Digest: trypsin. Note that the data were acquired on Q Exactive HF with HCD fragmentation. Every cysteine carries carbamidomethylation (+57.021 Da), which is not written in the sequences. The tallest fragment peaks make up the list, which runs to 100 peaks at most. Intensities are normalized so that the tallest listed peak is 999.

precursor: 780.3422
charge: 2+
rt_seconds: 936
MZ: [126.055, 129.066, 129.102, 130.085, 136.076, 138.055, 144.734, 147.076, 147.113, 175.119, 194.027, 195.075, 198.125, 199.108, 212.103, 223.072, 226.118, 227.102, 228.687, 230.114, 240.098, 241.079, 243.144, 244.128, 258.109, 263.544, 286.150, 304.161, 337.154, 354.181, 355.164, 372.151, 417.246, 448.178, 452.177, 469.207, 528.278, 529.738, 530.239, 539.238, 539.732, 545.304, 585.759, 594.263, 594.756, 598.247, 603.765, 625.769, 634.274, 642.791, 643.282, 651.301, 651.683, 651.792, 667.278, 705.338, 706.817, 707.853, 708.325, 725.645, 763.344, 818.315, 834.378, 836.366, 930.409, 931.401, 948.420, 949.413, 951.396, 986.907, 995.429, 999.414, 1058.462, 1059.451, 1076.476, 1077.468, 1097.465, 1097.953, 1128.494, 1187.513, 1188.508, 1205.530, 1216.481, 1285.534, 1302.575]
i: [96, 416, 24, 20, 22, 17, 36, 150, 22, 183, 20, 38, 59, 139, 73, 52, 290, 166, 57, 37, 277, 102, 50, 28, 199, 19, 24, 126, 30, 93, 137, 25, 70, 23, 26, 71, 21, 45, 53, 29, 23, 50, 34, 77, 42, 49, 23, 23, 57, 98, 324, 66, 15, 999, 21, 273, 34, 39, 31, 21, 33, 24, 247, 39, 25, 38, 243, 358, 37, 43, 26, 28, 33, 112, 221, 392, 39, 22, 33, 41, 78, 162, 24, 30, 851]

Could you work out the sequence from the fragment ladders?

Charge 2+ and m/z 780.3422 put the neutral mass of the precursor at 1558.670 Da.

y series | from C-terminus | start H2O + H+ (19.018):
y1 175.119: +156.101 = R
y2 304.161: +129.042 = E
y3 417.246: +113.085 = L/I
y4 545.304: +128.058 = Q
y5 705.338: +160.034 = C(+57.02)
y6 834.378: +129.040 = E
y7 948.420: +114.042 = N
y8 1076.476: +128.056 = Q
y9 1205.530: +129.054 = E
y10 1302.575: +97.045 = P
Intact peptide (MH+) less the final y ion: 257.10 = a gap that may be A + W, or C(+57.02) + P, or E + Q (this step gives no order)

b-ion ladder, read starting at the N-terminus, from a single proton (1.007):
b2 258.109: +257.102 = a gap that may be A + W, or C(+57.02) + P, or E + Q (this step gives no order)
b3 355.164: +97.055 = P

These steps get as far as <257.102>PEQNECQLER, leaving the gaps open. Any L could be I.

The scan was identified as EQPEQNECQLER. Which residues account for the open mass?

Gap 257.102 -> EQ (257.101)
The whole peptide comes to 1558.668 Da, against 1558.670 measured.

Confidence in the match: 0.99
Matched peaks:
175.119  y1+
198.125  internal QP-CO
199.108  internal PE-CO
226.118  internal QP
227.102  internal PE
230.114  a2+
240.098  b2-H2O+
241.079  b2-NH3+
258.109  b2+
286.150  y2-H2O+
304.161  y2+
337.154  b3-H2O+
355.164  b3+
372.151  internal EQN
417.246  y3+
469.207  internal PEQN
528.278  y4-NH3+
529.738  y8-H2O++
530.239  y8-H2O++ M+1
545.304  y4+
594.756  y9-NH3++
598.247  internal PEQNE
642.791  y10-H2O++
643.282  y10-NH3++
651.792  y10++
705.338  y5+
706.817  y11-H2O++
834.378  y6+
930.409  y7-H2O+
931.401  y7-NH3+
948.420  y7+
1058.462  y8-H2O+
1059.451  y8-NH3+
1076.476  y8+
1187.513  y9-H2O+
1205.530  y9+
1302.575  y10+